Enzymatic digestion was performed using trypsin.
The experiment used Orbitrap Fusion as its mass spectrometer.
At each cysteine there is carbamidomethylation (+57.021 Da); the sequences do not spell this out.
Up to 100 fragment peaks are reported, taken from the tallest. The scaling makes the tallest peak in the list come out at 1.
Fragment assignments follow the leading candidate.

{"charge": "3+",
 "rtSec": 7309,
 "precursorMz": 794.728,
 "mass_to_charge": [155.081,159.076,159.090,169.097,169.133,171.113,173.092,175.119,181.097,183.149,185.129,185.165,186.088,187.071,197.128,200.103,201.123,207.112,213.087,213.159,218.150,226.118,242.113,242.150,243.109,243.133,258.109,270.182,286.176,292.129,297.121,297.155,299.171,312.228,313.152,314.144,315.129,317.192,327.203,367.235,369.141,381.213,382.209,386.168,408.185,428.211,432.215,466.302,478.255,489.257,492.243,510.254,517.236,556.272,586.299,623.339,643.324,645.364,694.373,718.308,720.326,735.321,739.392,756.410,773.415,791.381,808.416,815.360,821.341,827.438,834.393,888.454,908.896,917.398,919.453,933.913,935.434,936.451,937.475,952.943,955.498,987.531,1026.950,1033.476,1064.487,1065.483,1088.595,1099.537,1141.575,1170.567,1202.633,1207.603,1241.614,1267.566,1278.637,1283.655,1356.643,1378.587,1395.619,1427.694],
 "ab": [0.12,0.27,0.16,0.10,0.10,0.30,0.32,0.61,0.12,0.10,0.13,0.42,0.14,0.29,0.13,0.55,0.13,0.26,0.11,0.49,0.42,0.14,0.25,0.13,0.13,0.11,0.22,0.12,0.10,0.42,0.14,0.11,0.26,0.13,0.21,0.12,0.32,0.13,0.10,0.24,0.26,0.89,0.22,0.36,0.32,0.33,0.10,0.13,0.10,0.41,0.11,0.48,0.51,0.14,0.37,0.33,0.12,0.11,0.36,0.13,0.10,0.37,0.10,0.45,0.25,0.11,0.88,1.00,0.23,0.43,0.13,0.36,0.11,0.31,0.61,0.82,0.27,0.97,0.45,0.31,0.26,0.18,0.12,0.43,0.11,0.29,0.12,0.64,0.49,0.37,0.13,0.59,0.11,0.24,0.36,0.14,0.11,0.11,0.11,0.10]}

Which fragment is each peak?
171.11 (b2), 201.12 (y2-17), 218.15 (y2), 242.15 (internal-GLA), 258.11 (internal-ADA), 270.18 (b3), 299.17 (internal-QGL), 314.14 (internal-QNA), 315.13 (internal-QAD), 327.20 (b4), 381.21 (y3), 386.17 (internal-AQAD), 428.21 (internal-NALE), 492.24 (y4-18), 510.25 (y4), 586.30 (b6), 623.34 (y5), 643.32 (b7), 694.37 (y6), 739.39 (b8-17), 756.41 (b8), 791.38 (y7-17), 808.42 (y7), 827.44 (b9), 919.45 (y8-17), 937.48 (b10-18), 955.50 (b10), 1099.54 (y9), 1141.58 (b12), 1170.57 (y10), 1241.61 (y11), 1283.66 (b14), 1356.64 (y12), 1427.69 (y13)

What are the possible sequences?
LGVGMQGLAQADAAYQNALEYAK (almost certain)

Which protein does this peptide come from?
3-methylmercaptopropionyl-CoA dehydrogenase (SPO2915, Q5LPD3, Ruegeria pomeroyi), residues 295 to 317.